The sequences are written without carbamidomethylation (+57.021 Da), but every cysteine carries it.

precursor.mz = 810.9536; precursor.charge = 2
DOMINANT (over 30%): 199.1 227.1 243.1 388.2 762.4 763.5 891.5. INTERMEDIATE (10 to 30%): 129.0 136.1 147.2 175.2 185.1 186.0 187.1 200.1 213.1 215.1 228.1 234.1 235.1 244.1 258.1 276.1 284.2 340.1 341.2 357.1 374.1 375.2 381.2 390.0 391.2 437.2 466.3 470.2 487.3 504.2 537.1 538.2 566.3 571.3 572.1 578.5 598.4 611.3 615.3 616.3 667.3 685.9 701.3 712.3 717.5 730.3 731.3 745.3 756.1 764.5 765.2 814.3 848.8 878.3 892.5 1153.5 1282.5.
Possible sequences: {"LLLENFEFQVLQK": "99%"}
Molecular formula: C77H121N17O21
Calculated monoisotopic mass: 1619.8923 Da
Share of listed intensity explained: 31%
Bonds covered: 7 of 12
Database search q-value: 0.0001
Protein: DUF2993 domain-containing protein (Tery_1292, Q116F1)
Residues: 207-219
Taxon: Trichodesmium erythraeum
Peak identities: 147.2 y1, 388.2 y3, 487.3 y4, 615.3 y5, 762.4 y6, 891.5 y7, 227.1 b2, 730.3 b6, 129.0 y1-H2O, 598.4 y5-NH3, 566.3 b5-NH3, 712.3 b6-H2O, 199.1 a2, 892.5 y7 iso1

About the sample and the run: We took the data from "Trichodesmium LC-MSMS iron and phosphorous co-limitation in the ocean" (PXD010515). The sample was prepared from Trichodesmium erythraeum IMS101. Recorded for this sample: strain: IMS101. The protease here was trypsin. Source instrument: Orbitrap Fusion. Fragment masses are of low resolution, good to about 0.5 m/z.